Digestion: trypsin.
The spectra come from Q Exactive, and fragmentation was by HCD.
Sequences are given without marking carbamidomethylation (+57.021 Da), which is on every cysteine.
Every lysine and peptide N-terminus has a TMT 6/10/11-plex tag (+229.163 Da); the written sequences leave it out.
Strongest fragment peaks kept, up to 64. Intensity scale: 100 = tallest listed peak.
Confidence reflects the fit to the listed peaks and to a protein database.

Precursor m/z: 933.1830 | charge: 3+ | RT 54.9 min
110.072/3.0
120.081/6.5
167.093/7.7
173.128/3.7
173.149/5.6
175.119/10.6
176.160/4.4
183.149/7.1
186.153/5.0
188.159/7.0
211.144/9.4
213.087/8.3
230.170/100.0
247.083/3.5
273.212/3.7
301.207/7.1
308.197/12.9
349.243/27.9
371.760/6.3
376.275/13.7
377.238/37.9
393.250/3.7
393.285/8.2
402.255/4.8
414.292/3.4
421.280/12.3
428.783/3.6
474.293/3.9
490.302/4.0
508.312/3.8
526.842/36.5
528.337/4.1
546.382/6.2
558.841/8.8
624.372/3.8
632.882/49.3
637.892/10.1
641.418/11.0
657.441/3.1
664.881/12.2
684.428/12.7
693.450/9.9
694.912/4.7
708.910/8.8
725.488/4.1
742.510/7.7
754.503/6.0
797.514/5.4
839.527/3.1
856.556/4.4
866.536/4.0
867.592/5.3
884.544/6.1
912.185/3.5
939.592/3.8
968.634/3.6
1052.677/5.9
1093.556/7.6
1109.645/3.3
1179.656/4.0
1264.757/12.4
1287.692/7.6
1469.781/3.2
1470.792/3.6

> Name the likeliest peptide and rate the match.
1. FPPLISINENDPDLM[Oxidation]NPIKR: near certain

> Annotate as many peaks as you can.
mz,ion
175.119,y1
742.510,y4
371.760,y4^2+
856.556,y5
428.783,y5^2+
558.841,y7^2+
664.881,y9^2+
377.238,b1
474.293,b2
684.428,b4
797.514,b5
884.544,b6
1469.781,b11
725.488,y4-NH3
839.527,y5-NH3
939.592,y6-CH4SO
1052.677,y7-CH4SO
526.842,y7-CH4SO^2+
1264.757,y9-CH4SO
632.882,y9-CH4SO^2+
866.536,b6-H2O
349.243,a1
308.197,internal PPL
421.280,internal PPLI
508.312,internal PPLIS
120.081,imm F
230.170,intact tag
1470.792,b11 M+1

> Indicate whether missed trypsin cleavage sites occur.
No cut occurred after K19, so the count is 1.

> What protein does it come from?
NADH-ubiquinone oxidoreductase chain 5 (Mtnd5, P03921), residues 437 to 456 (shared; other genes: 4).

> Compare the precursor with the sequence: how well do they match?
Theory gives m/z 933.1823; the error is then +0.8 ppm.

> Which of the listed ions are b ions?
b1, b2, b4, b5, b6 and b11.